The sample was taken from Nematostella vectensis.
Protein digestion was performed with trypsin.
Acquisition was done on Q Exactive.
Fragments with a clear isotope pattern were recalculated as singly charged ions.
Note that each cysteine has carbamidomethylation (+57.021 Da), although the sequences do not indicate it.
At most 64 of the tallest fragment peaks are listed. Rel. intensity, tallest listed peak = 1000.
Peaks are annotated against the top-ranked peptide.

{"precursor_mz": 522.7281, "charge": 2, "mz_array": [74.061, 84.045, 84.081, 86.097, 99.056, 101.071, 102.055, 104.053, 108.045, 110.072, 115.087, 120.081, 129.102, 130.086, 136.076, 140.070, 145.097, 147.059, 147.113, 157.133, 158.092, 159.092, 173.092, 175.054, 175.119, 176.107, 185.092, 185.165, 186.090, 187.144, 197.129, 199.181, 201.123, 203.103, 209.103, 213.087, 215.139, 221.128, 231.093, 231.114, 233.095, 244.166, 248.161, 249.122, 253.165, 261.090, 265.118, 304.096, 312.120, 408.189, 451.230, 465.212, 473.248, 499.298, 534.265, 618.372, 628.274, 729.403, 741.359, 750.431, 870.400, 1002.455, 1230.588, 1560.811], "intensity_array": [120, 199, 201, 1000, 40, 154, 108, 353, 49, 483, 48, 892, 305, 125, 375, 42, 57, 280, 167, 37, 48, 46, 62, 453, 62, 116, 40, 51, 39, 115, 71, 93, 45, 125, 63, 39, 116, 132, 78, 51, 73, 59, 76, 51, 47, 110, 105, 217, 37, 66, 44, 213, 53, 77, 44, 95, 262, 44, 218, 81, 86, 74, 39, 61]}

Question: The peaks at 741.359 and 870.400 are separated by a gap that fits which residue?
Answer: It works out to 129.041, which fits glutamate (E) (residue mass 129.043).

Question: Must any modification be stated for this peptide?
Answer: Yes, modified as follows: carbamylation on the N-terminus.

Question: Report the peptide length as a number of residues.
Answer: 8 residues long.

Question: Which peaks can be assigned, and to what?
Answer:
147.113	y1
248.161	y2
408.189	y3
465.212	y4
628.274	y5
741.359	y6
870.400	y7
175.054	b1
304.096	b2
129.102	y1-H2O
130.086	y1-NH3
147.059	a1
74.061	imm T
84.045	imm E-H2O
84.081	imm K-NH3
86.097	imm L/I
102.055	imm E
104.053	imm M
136.076	imm Y

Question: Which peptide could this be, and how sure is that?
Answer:
1. (carb)-MELYGCTK: 0.90

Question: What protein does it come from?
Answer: Uncharacterized protein (NEMVEDRAFT_v1g247592, A7SV43), residues 795 to 802.

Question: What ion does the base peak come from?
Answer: The m/z 86.097 peak is imm L/I, meaning the immonium ion of leucine or isoleucine.